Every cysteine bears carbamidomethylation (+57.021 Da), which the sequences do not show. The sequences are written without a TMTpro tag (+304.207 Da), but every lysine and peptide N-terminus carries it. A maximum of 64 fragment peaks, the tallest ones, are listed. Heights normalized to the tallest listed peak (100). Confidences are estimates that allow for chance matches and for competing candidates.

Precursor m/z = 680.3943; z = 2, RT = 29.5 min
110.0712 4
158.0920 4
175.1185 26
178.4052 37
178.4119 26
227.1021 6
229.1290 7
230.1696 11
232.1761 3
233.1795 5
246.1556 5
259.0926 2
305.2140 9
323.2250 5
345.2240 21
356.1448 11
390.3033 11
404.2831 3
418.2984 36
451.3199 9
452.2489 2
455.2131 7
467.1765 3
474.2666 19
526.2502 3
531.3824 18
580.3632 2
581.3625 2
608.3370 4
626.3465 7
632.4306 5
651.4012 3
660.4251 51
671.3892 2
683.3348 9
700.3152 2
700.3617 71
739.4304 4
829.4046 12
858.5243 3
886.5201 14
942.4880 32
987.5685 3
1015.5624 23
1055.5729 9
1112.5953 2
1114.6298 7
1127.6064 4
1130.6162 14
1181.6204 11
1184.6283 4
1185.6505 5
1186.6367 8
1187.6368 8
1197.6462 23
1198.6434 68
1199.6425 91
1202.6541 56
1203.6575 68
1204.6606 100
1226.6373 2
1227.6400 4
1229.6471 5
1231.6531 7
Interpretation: LIEPEEVAR (secure, 99%)
Error: +0.8 ppm | Intensity explained: 39% | Bonds covered: 7 of 8 | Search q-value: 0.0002 | Measured neutral mass: 1358.774 Da | Stretches of unproven order: P4-E5
Ions assigned:
y1: 175.1185
y2: 246.1556
y3: 345.2240
y4: 474.2666
y6: 700.3617
y7: 829.4046
y8: 942.4880
b1: 418.2984
b2: 531.3824
b3: 660.4251
b5: 886.5201
b6: 1015.5624
b7: 1114.6298
y1-NH3: 158.0920
y2-NH3: 229.1290
y6-NH3: 683.3348
a1: 390.3033
a3: 632.4306
a5: 858.5243
a6: 987.5685
precursor-H2O^2+: 671.3892
int. EPE: 356.1448
int. PEEV: 455.2131
int. PEEVA: 526.2502
whole tag: 305.2140

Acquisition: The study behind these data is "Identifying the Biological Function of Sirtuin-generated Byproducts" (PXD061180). The sample analysed here came from Homo sapiens. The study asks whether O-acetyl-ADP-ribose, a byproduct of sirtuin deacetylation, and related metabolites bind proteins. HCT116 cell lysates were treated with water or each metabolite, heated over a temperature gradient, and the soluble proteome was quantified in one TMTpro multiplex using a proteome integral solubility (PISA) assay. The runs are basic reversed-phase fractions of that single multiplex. Peptides were produced with trypsin as the protease. Mass spectrometer Orbitrap Fusion Lumos, fragmentation HCD.